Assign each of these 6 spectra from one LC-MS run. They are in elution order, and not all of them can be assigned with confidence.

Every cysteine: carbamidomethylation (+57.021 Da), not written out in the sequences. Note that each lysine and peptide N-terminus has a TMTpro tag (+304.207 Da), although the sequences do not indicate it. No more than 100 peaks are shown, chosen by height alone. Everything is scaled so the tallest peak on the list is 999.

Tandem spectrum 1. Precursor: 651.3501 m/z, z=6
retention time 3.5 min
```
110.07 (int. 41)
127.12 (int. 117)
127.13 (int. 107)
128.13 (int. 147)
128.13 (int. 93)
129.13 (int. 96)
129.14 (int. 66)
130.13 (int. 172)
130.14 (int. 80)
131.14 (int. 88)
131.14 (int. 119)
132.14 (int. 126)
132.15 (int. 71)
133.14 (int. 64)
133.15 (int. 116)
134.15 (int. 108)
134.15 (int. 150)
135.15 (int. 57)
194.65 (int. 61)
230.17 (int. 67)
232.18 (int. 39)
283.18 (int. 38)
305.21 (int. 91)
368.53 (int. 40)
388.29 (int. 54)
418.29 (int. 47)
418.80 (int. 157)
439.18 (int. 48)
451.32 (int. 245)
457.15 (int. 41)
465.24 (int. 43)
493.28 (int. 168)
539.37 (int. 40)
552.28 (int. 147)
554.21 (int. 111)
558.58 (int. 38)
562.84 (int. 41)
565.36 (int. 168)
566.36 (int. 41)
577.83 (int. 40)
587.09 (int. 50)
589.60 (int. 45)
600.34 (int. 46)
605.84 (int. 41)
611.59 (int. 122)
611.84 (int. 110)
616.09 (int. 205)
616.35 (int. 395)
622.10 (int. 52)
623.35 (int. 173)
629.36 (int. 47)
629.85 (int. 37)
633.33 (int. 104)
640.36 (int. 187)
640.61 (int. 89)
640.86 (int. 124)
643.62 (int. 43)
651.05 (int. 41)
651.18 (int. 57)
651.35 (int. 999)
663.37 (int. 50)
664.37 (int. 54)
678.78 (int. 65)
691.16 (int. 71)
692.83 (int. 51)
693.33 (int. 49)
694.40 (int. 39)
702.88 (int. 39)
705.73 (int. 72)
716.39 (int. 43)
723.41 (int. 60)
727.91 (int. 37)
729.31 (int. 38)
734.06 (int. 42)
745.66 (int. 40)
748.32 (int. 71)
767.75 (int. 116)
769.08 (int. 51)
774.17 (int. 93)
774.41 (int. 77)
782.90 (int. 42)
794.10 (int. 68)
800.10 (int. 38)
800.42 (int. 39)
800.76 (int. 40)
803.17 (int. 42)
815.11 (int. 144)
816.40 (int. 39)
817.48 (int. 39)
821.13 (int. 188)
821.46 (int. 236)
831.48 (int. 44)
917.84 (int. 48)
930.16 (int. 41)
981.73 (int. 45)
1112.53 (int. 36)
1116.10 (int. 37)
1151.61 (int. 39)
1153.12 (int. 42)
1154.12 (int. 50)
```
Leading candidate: KVIQWCTHHKDDPPPPEDDENK with an M+1 precursor [0.55]
Peak annotations:
  110.07 H immonium
  127.12 reporter
  127.13 reporter
  128.13 reporter
  128.13 reporter
  129.13 reporter
  129.14 reporter
  130.13 reporter
  130.14 reporter
  131.14 reporter
  131.14 reporter
  132.14 reporter
  132.15 reporter
  133.14 reporter
  133.15 reporter
  134.15 reporter
  134.15 reporter
  135.15 reporter
  283.18 y_2++
  305.21 intact tag
  418.80 b_2++
  451.32 y_1
  539.37 b_4++
  565.36 y_2
  566.36 y_2 isotope
  600.34 b_9+++
  651.18 precursor^6
  651.35 precursor^6 isotope
  694.40 y_3
  821.13 b_12+++
  821.46 b_12+++ isotope
  831.48 b_8++

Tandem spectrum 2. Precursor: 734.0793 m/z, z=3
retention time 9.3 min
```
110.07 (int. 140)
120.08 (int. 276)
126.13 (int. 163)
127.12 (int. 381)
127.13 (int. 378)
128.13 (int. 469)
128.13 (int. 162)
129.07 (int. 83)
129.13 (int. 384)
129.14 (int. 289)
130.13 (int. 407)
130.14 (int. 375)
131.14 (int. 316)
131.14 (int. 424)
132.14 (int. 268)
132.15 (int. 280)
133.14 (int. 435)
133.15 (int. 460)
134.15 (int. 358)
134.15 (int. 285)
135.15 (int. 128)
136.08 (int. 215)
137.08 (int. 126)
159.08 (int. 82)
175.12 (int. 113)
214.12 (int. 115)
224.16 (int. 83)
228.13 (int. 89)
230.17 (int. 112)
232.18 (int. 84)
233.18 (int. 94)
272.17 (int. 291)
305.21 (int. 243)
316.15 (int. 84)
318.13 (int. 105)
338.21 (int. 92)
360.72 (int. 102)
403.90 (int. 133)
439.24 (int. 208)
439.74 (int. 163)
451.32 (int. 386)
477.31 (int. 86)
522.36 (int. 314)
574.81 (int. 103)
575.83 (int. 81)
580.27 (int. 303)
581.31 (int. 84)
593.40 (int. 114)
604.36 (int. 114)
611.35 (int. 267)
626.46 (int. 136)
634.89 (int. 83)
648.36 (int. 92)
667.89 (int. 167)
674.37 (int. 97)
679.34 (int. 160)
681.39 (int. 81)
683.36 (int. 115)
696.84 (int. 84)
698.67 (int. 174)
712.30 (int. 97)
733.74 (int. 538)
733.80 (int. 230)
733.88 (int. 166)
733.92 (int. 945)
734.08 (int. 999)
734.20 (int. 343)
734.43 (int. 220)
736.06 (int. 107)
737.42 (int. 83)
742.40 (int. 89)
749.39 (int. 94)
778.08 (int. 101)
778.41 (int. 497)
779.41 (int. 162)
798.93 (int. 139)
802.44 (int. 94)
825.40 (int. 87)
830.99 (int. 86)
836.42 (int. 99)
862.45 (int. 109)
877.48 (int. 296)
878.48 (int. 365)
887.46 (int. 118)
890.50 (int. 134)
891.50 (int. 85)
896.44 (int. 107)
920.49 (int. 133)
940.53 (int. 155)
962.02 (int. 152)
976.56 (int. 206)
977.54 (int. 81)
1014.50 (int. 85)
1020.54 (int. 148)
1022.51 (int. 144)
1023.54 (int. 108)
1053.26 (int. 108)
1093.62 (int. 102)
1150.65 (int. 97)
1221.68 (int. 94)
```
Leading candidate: CDVVVVGGGISGMAAAK with an M+1 precursor [0.99]
Formula: C82[13C]14H165N21[15N]4O28S2
Bonds covered: 8 of 16
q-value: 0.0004
Peak annotations:
  126.13 reporter
  127.12 reporter
  127.13 reporter
  128.13 reporter
  128.13 reporter
  129.13 reporter
  129.14 reporter
  130.13 reporter
  130.14 reporter
  131.14 reporter
  131.14 reporter
  132.14 reporter
  132.15 reporter
  133.14 reporter
  133.15 reporter
  134.15 reporter
  134.15 reporter
  135.15 reporter
  305.21 intact tag
  451.32 y_1
  522.36 y_2
  580.27 b_2
  593.40 y_3
  679.34 b_3
  733.74 precursor+++
  778.41 b_4
  779.41 b_4 isotope
  877.48 b_5
  878.48 b_5 isotope
  976.56 b_6

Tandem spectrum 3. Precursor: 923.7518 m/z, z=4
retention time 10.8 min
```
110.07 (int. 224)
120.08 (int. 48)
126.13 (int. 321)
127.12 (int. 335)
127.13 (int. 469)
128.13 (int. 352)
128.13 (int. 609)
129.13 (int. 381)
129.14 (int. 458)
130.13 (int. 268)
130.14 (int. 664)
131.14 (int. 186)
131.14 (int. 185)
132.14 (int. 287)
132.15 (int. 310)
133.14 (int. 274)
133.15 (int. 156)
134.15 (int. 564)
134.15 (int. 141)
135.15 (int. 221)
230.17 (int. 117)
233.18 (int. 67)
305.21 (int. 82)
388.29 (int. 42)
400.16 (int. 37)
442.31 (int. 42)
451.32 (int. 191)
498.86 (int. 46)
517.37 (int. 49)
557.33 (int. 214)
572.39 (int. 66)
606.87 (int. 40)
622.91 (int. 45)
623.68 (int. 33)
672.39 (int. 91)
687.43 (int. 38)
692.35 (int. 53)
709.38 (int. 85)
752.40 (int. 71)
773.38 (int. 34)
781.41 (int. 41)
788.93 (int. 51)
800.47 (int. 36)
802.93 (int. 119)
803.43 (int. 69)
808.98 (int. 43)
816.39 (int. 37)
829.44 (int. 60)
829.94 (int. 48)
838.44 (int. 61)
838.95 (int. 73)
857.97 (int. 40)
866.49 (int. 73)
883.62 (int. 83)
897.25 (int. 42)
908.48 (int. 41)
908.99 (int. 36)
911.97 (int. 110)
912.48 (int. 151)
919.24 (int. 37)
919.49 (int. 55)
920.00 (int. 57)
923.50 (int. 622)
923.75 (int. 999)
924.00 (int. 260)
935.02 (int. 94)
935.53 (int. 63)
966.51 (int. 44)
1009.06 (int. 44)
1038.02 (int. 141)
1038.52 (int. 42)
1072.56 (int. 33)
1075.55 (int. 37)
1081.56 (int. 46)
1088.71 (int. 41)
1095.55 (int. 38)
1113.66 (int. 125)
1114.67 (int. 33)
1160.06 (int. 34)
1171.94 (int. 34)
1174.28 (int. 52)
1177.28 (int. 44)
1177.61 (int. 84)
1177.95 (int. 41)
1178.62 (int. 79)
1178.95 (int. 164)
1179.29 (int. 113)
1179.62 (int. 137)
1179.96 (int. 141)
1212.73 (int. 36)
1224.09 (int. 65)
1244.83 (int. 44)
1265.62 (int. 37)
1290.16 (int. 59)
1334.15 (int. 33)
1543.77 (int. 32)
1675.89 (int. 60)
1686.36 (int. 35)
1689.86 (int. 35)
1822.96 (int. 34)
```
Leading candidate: LVRPEVDVMCTAFHDNEETFLKK with an M+1 precursor [0.99]
Formula: C146[13C]21H267N35[15N]6O47S2
Bonds covered: 16 of 22
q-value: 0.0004
Peak annotations:
  110.07 H immonium
  120.08 F immonium
  126.13 reporter
  127.12 reporter
  127.13 reporter
  128.13 reporter
  128.13 reporter
  129.13 reporter
  129.14 reporter
  130.13 reporter
  130.14 reporter
  131.14 reporter
  131.14 reporter
  132.14 reporter
  132.15 reporter
  133.14 reporter
  133.15 reporter
  134.15 reporter
  134.15 reporter
  135.15 reporter
  305.21 intact tag
  400.16 internal FHD
  442.31 y_2++
  451.32 y_1
  498.86 y_3++
  517.37 b_2
  557.33 b_7++
  572.39 y_4++
  606.87 b_8++
  622.91 y_5++
  623.68 y_10+++
  672.39 b_9++
  687.43 y_6++
  692.35 b_15+++
  752.40 b_10++
  773.38 b_17+++
  800.47 y_8-NH3++
  802.93 b_11++
  803.43 b_11++ isotope
  808.98 y_8++
  816.39 b_18+++
  829.44 b_12-H2O++
  829.94 b_12-H2O++ isotope
  838.44 b_12++
  838.95 b_12++ isotope
  857.97 y_9-NH3++
  866.49 y_9++
  883.62 y_2
  911.97 b_13++
  912.48 b_13++ isotope
  919.24 precursor-NH3++++
  919.49 precursor-NH3++++ isotope
  923.50 precursor++++
  923.75 precursor++++ isotope
  924.00 precursor++++ 2nd isotope
  935.02 y_10++
  935.53 y_10++ isotope
  1038.02 b_15++
  1038.52 b_15++ isotope
  1113.66 b_7
  1114.67 b_7 isotope
  1212.73 b_8
  1224.09 b_18++
  1244.83 y_5
  1265.62 b_19-H2O++
  1675.89 b_12
  1822.96 b_13

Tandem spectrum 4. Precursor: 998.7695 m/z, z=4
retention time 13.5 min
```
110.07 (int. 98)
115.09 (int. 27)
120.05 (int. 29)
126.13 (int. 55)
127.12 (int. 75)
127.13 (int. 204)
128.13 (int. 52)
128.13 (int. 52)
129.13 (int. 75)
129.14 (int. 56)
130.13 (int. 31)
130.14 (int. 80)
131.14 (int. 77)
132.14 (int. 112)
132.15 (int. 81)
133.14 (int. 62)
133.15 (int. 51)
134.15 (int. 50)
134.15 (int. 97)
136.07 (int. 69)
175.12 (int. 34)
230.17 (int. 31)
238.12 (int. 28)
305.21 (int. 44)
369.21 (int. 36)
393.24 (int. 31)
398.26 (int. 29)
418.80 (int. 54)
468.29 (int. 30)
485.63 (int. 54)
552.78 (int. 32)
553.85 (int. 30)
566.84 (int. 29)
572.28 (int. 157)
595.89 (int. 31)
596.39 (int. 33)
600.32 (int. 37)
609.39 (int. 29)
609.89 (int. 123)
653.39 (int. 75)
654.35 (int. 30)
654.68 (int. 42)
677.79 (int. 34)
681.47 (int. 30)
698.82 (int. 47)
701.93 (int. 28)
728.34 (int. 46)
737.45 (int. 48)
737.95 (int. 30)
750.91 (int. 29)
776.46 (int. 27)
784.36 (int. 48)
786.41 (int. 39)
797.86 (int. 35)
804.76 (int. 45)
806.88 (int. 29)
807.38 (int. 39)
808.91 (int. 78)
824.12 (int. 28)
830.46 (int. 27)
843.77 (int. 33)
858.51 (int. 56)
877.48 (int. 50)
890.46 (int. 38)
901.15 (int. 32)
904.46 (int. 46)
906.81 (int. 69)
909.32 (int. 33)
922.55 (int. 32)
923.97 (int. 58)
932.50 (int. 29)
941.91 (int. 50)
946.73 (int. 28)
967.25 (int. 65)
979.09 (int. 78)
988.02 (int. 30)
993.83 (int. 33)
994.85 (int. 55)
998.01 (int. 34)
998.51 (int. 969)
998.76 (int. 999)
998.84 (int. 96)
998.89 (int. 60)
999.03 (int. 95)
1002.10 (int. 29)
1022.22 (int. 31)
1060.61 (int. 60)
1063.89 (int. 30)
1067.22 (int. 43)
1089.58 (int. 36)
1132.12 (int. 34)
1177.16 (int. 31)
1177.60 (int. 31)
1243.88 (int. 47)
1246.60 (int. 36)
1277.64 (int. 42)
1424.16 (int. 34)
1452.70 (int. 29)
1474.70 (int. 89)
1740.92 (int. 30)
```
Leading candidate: KVPDGLPSALEQLYMEHNNVYTVPDSYFR with an M+1 precursor [0.99]
Formula: C169[13C]14H278N40[15N]4O53S
Bonds covered: 13 of 28
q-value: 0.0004
Peak annotations:
  110.07 H immonium
  126.13 reporter
  127.12 reporter
  127.13 reporter
  128.13 reporter
  128.13 reporter
  129.13 reporter
  129.14 reporter
  130.13 reporter
  130.14 reporter
  131.14 reporter
  132.14 reporter
  132.15 reporter
  133.14 reporter
  133.15 reporter
  134.15 reporter
  134.15 reporter
  136.07 Y immonium
  175.12 y_1
  305.21 intact tag
  369.21 internal LPSA
  418.80 b_2++
  572.28 y_4
  609.89 b_6++
  701.93 b_8++
  737.45 b_9++
  737.95 b_9++ isotope
  784.36 y_6
  797.86 y_13-NH3++
  858.51 b_11++
  922.55 b_12++
  979.09 b_13++
  998.51 precursor++++
  998.76 precursor++++ isotope
  1060.61 b_14++
  1246.60 y_10
  1474.70 y_12

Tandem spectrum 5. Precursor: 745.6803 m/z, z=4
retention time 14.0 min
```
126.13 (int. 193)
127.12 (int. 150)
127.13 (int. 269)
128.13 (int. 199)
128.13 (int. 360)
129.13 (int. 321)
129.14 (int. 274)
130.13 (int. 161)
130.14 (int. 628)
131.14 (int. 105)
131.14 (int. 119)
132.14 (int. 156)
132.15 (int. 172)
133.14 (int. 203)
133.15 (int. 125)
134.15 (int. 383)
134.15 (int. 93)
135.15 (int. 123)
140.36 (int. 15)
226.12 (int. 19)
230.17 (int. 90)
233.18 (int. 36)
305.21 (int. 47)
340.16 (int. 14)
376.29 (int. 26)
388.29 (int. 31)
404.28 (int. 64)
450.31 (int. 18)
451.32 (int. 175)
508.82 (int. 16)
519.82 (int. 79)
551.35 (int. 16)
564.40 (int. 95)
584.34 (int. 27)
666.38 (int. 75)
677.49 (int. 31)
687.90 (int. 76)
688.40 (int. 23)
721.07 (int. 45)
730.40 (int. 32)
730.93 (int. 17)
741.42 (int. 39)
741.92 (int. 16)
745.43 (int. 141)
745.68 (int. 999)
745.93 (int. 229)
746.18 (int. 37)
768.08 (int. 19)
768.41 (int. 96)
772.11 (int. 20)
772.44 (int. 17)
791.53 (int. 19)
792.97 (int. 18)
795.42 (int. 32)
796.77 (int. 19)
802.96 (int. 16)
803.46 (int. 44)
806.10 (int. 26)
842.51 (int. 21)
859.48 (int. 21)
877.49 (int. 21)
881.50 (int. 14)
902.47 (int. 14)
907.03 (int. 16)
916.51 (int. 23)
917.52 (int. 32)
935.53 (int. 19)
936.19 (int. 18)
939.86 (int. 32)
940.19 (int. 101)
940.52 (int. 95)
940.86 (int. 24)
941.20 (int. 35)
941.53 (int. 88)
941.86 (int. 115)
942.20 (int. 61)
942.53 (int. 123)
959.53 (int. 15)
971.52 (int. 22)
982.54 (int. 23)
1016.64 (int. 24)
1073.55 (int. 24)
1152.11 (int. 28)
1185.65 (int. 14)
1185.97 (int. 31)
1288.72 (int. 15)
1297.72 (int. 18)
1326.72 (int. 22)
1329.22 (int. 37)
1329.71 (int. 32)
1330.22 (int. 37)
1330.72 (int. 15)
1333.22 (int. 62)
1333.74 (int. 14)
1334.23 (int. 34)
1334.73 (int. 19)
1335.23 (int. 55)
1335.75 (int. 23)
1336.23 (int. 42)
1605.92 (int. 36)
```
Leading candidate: VFDEFKPLVEEPQNLIK, carrying a sodium ion in place of a proton (+21.982 Da) at an undetermined site [0.90]
Peak annotations:
  126.13 reporter
  127.12 reporter
  127.13 reporter
  128.13 reporter
  128.13 reporter
  129.13 reporter
  129.14 reporter
  130.13 reporter
  130.14 reporter
  131.14 reporter
  131.14 reporter
  132.14 reporter
  132.15 reporter
  133.14 reporter
  133.15 reporter
  134.15 reporter
  134.15 reporter
  135.15 reporter
  305.21 intact tag
  340.16 internal PQN
  376.29 a_1
  404.28 b_1
  451.32 y_1
  508.82 y_6++
  551.35 b_2
  564.40 y_2
  584.34 y_7++
  666.38 b_3
  677.49 y_3
  687.90 b_6++
  688.40 b_6++ isotope
  741.42 precursor-NH3++++
  745.68 precursor++++
  745.93 precursor++++ isotope
  746.18 precursor++++ 2nd isotope
  772.11 y_14+++
  772.44 y_14+++ isotope
  791.53 y_4
  792.97 b_8++
  795.42 b_4
  803.46 y_11++
  842.51 b_9++
  859.48 y_16+++
  907.03 b_10++
  982.54 b_11++
  1016.64 y_6
  1152.11 b_14++
  1288.72 y_16++
  1605.92 y_11

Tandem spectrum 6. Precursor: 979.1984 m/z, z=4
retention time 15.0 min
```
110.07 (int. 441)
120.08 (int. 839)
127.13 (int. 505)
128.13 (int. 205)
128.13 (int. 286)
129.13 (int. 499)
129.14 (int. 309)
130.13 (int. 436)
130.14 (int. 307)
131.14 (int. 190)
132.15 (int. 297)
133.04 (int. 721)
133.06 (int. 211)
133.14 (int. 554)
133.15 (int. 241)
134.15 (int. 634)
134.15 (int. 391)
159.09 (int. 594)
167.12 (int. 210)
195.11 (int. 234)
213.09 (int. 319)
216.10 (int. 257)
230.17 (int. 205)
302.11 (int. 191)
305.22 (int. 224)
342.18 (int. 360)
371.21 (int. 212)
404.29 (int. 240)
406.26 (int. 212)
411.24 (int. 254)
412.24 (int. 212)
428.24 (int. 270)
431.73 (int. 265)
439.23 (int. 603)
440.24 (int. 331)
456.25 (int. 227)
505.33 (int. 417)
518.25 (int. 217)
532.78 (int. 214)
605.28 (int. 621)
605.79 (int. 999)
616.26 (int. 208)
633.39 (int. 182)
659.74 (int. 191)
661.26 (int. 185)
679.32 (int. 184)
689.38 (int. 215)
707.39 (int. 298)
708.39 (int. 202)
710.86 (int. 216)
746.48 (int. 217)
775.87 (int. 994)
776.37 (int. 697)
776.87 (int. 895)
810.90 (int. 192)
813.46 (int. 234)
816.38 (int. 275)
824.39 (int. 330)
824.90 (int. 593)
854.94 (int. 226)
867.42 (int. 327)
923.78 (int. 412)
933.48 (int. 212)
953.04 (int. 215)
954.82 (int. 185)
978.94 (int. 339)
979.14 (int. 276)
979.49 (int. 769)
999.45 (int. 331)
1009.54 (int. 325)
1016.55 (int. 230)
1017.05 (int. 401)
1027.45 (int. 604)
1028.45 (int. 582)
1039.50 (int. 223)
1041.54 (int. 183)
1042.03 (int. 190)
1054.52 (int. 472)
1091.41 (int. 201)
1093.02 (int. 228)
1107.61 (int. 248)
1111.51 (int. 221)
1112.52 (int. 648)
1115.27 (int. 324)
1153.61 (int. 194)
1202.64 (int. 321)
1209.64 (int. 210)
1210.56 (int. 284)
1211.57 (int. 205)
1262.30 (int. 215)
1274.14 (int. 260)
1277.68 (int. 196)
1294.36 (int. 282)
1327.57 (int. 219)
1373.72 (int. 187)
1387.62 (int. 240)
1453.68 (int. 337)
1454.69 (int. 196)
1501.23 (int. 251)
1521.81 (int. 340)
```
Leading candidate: TVSDCCPDFWDFCLGVPPPFPPIQGCMHGGR with an M+3 precursor [0.90]
Formula: C167[13C]7H253N43[15N]2O48S5
Bonds covered: 10 of 30
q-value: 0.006
Peak annotations:
  110.07 H immonium
  120.08 F immonium
  127.13 reporter
  128.13 reporter
  128.13 reporter
  129.13 reporter
  129.14 reporter
  130.13 reporter
  130.14 reporter
  131.14 reporter
  132.15 reporter
  133.04 C(cam) immonium
  133.14 reporter
  133.15 reporter
  134.15 reporter
  134.15 reporter
  159.09 W immonium
  305.22 intact tag
  342.18 internal PPF
  406.26 b_1
  439.23 internal PPPF
  440.24 internal PPPF isotope
  505.33 b_2
  605.28 y_11++
  605.79 y_11++ isotope
  661.26 internal PDFWD
  689.38 b_4-H2O
  707.39 b_4
  708.39 b_4 isotope
  775.87 y_14++
  776.37 y_14++ isotope
  776.87 y_14++ 2nd isotope
  824.39 y_15++
  824.90 y_15++ isotope
  867.42 b_5
  999.45 a_6
  1027.45 b_6
  1028.45 b_6 isotope
  1112.52 y_10
  1453.68 y_13
  1454.69 y_13 isotope

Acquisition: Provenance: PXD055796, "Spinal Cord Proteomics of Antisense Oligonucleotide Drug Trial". This one is from Homo sapiens. Sample details: run type: fraction series; material: spinal cord tissue; extract: high-pH reversed-phase peptide fraction; fraction: 05. Cleaved with trypsin. Measured on Orbitrap Astral (HCD).